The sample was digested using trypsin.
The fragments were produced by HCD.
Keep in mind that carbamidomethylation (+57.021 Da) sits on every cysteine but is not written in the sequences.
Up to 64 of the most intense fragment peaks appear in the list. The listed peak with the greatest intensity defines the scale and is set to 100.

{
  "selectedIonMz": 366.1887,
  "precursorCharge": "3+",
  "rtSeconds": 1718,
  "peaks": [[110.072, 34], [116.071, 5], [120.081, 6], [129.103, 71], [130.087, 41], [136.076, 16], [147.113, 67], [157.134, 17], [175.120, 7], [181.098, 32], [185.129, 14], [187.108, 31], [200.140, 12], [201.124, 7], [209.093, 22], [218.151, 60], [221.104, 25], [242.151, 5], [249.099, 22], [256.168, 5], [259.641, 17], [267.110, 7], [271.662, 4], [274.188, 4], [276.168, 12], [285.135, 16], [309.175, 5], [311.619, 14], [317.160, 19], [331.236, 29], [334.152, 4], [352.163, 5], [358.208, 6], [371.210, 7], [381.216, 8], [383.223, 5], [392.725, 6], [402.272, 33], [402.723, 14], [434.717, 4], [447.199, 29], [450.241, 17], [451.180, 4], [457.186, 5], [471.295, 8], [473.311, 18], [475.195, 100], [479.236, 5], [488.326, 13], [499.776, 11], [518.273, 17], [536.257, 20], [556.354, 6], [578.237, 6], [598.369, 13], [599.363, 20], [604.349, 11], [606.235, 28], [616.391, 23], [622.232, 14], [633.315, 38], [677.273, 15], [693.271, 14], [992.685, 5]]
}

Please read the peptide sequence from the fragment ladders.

The precursor has m/z 366.1887 and charge 3+, which gives a neutral mass of 1095.544 Da.

From the C-terminus, the y series, with water plus one proton (19.018) as its origin:
y1 147.113: +128.095 = K
y2 218.151: +71.038 = A
y3 331.236: +113.085 = L/I
y4 402.272: +71.036 = A
y5 473.311: +71.039 = A
y6 604.349: +131.038 = M
Final y -> MH+: 492.20 = a stretch that the mass alone does not identify

So far the sequence reads {492.20}MAALAK, with masses in place of the unread parts. Read L as L or I.

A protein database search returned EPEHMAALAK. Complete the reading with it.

492.20: EPEH, 492.197 by calculation
The whole peptide comes to 1095.538 Da, against 1095.544 measured.

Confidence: 99%
What each peak is: 110.07 [imm H]; 129.10 [y1-H2O+]; 130.09 [y1-NH3+]; 147.11 [y1+]; 157.13 [internal-AL-CO]; 185.13 [internal-AL]; 200.14 [y2-H2O+]; 201.12 [y2-NH3+]; 209.09 [b2-H2O+]; 218.15 [y2+]; 249.10 [internal-EH-H2O]; 256.17 [internal-AAL]; 267.11 [internal-EH]; 331.24 [y3+]; 371.21 [y7++]; 402.27 [y4+]; 473.31 [y5+]; 475.20 [b4-H2O+]; 604.35 [y6+]; 606.24 [b5-H2O+]; 677.27 [b6-H2O+]